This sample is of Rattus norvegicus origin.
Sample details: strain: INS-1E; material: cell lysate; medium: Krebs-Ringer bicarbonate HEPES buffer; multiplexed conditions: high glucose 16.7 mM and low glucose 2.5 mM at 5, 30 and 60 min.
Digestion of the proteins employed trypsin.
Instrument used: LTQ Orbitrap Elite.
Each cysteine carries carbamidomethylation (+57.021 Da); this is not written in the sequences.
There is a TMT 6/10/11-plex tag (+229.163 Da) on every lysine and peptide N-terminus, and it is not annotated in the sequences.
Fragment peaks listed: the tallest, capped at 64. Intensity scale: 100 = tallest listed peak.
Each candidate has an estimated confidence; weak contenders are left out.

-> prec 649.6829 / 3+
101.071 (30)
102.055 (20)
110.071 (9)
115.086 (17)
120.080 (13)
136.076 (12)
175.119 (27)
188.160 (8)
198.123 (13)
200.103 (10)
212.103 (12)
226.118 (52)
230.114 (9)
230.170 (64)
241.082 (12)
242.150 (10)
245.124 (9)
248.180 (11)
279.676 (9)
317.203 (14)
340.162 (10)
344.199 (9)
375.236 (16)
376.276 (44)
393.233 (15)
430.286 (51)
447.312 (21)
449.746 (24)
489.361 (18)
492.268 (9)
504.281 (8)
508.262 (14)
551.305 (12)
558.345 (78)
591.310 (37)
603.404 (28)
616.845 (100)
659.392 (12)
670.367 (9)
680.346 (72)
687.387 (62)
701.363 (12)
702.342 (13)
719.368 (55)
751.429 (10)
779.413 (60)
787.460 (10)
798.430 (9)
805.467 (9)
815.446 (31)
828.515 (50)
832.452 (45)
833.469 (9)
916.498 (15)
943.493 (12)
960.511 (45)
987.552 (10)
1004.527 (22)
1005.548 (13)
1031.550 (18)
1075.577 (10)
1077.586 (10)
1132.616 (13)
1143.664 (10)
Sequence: SLQEQTAQLQSELSR
Certainty: 0.99
Competing matches: n/a
Modified residues: only the fixed ones; Formula: C78[13C]4H140N23[15N]O30; Monoisotopic mass: 1946.0272 Da; Matched intensity: 46%; Cleavages seen: 13 of 14; Precursor neutral mass: 1946.027 Da
Peak identities:
- 558.345: b3
- 230.170: cleaved tag
- 687.387: b4
- 719.368: y6
- 430.286: b2
- 960.511: y8
- 832.452: y7
- 591.310: y5
- 815.446: b5
- 101.071: imm. Q
- 175.119: y1
- 102.055: imm. E
- 1031.550: y9
- 375.236: y3
- 916.498: b6
- 317.203: b1
- 702.342: y6-NH3
- 943.493: y8-NH3
- 701.363: y6-H2O
- 659.392: a4
- 245.124: y2-NH3
- 670.367: b4-NH3
- 504.281: y4